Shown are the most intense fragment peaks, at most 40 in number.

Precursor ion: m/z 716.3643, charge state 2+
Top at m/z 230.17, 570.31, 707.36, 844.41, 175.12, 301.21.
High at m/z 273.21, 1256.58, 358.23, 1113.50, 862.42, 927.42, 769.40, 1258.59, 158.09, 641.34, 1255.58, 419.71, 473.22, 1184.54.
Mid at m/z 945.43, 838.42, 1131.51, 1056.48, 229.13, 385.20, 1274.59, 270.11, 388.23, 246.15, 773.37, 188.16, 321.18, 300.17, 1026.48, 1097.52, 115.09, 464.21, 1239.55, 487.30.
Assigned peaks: no assignments
Shortlist: none found
Observed mass: 1430.714 Da

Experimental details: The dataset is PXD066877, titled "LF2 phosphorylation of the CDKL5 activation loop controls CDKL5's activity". Sample source (organism): Chlamydomonas reinhardtii. Recorded for this sample: method: TMT 6-plex, Q Exactive Plus. Enzyme: trypsin. The fragmentation method was HCD.